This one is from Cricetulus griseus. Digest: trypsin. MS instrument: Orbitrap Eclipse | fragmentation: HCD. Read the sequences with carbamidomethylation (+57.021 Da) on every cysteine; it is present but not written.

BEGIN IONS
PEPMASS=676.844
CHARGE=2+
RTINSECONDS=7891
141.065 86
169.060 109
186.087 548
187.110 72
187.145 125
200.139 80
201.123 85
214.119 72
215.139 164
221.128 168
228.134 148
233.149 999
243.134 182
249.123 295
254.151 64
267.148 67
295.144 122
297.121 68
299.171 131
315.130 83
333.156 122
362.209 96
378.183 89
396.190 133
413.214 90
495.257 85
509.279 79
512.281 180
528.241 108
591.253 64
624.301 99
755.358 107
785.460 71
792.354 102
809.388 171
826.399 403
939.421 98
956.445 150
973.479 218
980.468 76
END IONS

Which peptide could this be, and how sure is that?
ANINVENAFFTL
ID confidence: 99%

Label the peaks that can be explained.
y2 (233.149), b2 (186.087), b8 (826.399), internal FT (249.123), b9 (973.479), b5 (512.281), internal FT-28 (221.128), y2-18 (215.139), b9-17 (956.445), internal NI (228.134), b4-17 (396.190), b3 (299.171), internal FF (295.144), internal NAF (333.156), b2-17 (169.060), b7 (755.358), b6-17 (624.301), y3-18 (362.209), b4 (413.214), b5-17 (495.257), internal ENA (315.130), internal NI-28 (200.139), y4-18 (509.279), internal NV (214.119), internal ENA-18 (297.121), internal FF-28 (267.148)

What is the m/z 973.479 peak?
m/z 973.479 corresponds to b9, i.e. the first 9 residues (ANINVENAF), charge 1+.

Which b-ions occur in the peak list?
b2, b3, b4, b5, b7, b8 and b9.

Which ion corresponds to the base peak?
The ion at m/z 233.149 is y2, corresponding to the last 2 residues (TL), charge 1+.